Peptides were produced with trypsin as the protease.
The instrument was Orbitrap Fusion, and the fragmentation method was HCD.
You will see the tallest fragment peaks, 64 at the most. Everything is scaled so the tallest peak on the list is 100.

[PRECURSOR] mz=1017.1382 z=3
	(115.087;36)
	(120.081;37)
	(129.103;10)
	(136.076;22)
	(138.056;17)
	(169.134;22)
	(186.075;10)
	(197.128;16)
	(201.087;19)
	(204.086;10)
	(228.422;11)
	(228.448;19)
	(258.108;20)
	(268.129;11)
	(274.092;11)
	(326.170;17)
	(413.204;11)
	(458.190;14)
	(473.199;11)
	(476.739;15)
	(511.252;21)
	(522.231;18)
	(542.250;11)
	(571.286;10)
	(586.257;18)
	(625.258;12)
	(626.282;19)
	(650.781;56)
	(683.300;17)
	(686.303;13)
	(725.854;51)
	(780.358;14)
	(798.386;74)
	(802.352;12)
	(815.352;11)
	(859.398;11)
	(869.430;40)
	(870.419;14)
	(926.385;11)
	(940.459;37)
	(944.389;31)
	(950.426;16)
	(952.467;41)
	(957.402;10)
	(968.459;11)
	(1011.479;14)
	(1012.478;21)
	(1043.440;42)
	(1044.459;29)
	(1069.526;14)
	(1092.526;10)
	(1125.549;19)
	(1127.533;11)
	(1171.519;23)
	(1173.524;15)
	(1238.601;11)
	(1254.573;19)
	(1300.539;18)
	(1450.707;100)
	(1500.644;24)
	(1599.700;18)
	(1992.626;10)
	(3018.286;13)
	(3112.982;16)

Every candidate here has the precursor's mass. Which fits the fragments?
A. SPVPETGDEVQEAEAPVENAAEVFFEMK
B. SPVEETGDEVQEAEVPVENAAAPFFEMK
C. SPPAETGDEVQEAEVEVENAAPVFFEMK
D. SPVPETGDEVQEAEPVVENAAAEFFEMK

B, that is, SPVEETGDEVQEAEVPVENAAAPFFEMK. Matched b and y ion counts: 2 for A, 17 for B, 0 for C and 2 for D.

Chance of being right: 98%
Matched peaks:
imm F 120.081
y1-18 129.103
internal-PV-28 169.134
internal-PV 197.128
internal-EA 201.087
internal-QE 258.108
internal-PVE 326.170
b4 413.204
internal-QEAE 458.190
internal-PVENA 511.252
b5 542.250
y13(2+) 725.854
y6 798.386
b8 815.352
y7 869.430
b9-18 926.385
y8 940.459
b9 944.389
y9 1011.479
b10 1043.440
y10 1125.549
b11 1171.519
y11 1254.573
b12 1300.539
y13 1450.707
b14 1500.644
b15 1599.700